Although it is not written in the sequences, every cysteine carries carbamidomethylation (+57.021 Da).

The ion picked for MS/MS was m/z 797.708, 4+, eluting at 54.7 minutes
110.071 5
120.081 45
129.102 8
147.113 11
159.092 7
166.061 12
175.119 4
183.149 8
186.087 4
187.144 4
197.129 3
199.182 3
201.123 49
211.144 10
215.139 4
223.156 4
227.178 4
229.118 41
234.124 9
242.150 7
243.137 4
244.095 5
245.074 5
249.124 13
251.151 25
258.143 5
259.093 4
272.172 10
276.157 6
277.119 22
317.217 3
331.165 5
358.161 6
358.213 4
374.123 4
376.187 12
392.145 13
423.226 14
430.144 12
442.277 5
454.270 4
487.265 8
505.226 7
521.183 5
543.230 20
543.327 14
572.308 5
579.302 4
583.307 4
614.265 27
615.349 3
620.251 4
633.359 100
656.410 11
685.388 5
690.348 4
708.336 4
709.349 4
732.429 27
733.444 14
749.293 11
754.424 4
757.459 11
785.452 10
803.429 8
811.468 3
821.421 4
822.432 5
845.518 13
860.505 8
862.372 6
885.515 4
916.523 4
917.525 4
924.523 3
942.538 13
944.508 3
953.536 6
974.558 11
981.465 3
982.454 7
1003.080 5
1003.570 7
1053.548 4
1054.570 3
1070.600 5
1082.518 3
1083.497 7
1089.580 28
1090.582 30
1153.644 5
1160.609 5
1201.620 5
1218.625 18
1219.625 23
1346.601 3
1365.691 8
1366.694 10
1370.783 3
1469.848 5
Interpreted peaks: y1 175.12; y2 272.17; y4 442.28; y5 543.33; y6 656.41; y7 757.46; y8 885.52; y9 942.54; y10 1070.60; b2 251.15; b12 1370.78; b13^2 754.42; b15^2 860.51; b16^2 953.54; b17^2 1003.08; y9-H2O 924.52; y12-NH3^2 633.36; a2 223.16; immonium H 110.07; immonium W 159.09
Sequences that fit:
#1 IHPILVNIQDINHLVWVLQGQTLTAVPR | firm
Modifications: none
Elemental formula: C147H239N41O38
Theoretical neutral mass: 3186.8030 Da
Bond coverage: 15 of 27
Protein's organism: Bos taurus
Precursor neutral mass: 3186.803 Da

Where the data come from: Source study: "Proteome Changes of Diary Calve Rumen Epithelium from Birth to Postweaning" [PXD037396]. The material is from Bos taurus. Sample details: strain: Holstein; material: rumen epithelium. Proteins were proteolysed with trypsin. MS2 spectra: HCD, acquired on Q Exactive HF.